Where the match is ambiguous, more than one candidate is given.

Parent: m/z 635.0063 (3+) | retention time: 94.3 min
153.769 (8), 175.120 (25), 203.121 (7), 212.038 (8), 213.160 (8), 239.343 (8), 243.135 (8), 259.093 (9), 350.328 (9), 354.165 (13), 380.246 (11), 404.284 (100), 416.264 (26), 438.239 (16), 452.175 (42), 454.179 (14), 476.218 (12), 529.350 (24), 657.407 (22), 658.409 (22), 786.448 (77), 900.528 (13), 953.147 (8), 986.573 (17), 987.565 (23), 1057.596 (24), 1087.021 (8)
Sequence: EELMMVLASLEQLQIR
Conf.: 99%
Calculated monoisotopic mass: 1901.9955 Da | Bond coverage: 8 of 15 | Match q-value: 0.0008 | Protein match: Laminin subunit alpha-5 (LAMA5, O15230) | Protein positions: 1781-1796 | Residues the ladder does not order: L3-L7, S9-L10, Q14-I15
Fragment matches: 786.448 is y6; 416.264 is y3; 175.120 is y1; 529.350 is y4; 1057.596 is y9; 657.407 is y5; 986.573 is y8; 354.165 is b3-H2O; 259.093 is b2; 213.160 is int VL; 243.135 is int EL

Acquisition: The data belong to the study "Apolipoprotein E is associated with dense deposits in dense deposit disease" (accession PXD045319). The sample was prepared from Homo sapiens. Experimental condition: material: laser-microdissected glomeruli (FFPE kidney biopsy). The peptides result from digestion with trypsin.